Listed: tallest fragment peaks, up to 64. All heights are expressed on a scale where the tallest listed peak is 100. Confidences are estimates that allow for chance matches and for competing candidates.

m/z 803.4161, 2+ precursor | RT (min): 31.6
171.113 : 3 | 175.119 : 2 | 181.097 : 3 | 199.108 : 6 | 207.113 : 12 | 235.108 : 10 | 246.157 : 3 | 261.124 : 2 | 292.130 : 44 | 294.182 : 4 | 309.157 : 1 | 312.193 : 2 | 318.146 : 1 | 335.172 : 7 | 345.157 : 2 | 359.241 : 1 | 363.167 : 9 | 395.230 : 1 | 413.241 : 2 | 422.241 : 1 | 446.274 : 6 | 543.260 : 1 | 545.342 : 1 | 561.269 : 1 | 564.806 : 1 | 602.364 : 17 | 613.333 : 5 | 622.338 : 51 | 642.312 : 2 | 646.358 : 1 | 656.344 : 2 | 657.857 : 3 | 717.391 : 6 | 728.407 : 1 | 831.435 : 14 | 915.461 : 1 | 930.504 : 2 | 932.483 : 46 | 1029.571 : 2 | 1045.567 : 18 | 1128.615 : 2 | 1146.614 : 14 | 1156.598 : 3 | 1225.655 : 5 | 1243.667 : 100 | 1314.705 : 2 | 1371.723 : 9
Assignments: {"y1 +R": 175.119, "y2 +A": 246.157, "y3 +I": 359.241, "y4 +S": 446.274, "y5 +V": 545.342, "y6 +G": 602.364, "y7 +D": 717.391, "y8 +N": 831.435, "y9 +T": 932.483, "y10 +I": 1045.567, "y11 +T": 1146.614, "y12 +P": 1243.667, "y12++": 622.338, "y13 +A": 1314.705, "y13++": 657.857, "y14 +G": 1371.723, "b2 +SF": 235.108, "b3 +G": 292.130, "b4 +A": 363.167, "b6 +PT": 561.269, "y9-NH3": 915.461, "y11-H2O++": 564.806, "y12-H2O": 1225.655, "y12-H2O++": 613.333, "b4-H2O": 345.157, "b6-H2O": 543.260, "b7-H2O": 656.344, "a2": 207.113, "a4": 335.172, "internal PT-CO": 171.113, "internal PT-H2O": 181.097, "internal PT": 199.108, "internal PTI-H2O": 294.182, "internal PTI": 312.193, "internal PTIT": 413.241, "internal PTITND": 642.312}
Ranked matches: {"SFGAPTITNDGVSIAR": "99%"}
Mass error: +1.1 ppm | Backbone bonds with an ion: 14 of 15 | Neutral mass: 1604.818 Da

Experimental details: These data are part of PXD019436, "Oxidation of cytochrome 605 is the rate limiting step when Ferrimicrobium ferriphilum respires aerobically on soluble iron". The sample derives from Ferrimicrobium acidiphilum DSM 19497. Experimental condition: strain: DSM 19497; material: cells. Peptides were produced with trypsin as the protease. Acquired on Orbitrap Fusion with HCD.